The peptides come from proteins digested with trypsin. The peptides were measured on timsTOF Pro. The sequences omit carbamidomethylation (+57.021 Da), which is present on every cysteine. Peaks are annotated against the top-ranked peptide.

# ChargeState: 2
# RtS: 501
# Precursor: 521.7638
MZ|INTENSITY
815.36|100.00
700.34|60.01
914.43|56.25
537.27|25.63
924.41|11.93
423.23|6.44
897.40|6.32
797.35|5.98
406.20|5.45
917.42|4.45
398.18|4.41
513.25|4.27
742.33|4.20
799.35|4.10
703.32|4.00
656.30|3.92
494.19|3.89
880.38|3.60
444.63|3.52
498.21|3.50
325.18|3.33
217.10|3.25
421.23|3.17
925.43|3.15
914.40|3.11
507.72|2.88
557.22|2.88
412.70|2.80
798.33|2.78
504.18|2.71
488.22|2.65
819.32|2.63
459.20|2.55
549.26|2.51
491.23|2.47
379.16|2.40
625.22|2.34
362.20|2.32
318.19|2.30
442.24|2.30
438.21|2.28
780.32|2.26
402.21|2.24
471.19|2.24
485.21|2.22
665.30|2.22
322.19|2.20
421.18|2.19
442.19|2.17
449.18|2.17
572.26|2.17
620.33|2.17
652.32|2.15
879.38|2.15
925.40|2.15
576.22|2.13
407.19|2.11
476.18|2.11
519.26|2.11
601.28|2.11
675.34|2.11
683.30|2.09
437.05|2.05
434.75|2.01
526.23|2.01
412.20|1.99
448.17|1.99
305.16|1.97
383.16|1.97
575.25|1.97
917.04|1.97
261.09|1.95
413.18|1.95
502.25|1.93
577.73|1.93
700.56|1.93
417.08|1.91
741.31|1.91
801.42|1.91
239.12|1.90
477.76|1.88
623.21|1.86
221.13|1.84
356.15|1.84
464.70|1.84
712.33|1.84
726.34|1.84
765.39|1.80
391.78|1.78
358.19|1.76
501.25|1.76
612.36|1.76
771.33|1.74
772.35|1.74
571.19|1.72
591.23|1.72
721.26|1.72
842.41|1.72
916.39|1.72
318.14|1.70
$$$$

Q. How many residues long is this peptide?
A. Length: 8 residues.

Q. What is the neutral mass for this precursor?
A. 1041.513 Da = 2 × (m/z − 1.00728).

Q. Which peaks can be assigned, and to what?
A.
* 322.19 = y2+ +FR
* 423.23 = y3+ +T
* 537.27 = y4+ +N
* 700.34 = y5+ +Y
* 815.36 = y6+ +D
* 914.43 = y7+ +V
* 305.16 = y2-NH3+
* 406.20 = y3-NH3+
* 519.26 = y4-H2O+
* 683.30 = y5-NH3+
* 797.35 = y6-H2O+
* 798.33 = y6-NH3+
* 897.40 = y7-NH3+
* 325.18 = b3-H2O+
* 703.32 = b6-H2O+
* 513.25 = parent-NH3++
* 379.16 = internal YNT
* 494.19 = internal DYNT

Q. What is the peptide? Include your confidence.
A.
* KVDYNTFR [99%]

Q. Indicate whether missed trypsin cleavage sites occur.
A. Cleavage was missed after K1, for a total of 1.

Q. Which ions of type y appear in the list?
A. y2, y3, y4, y5, y6 and y7.

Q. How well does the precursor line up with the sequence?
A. Error -10.8 ppm vs. calculated m/z 521.7694.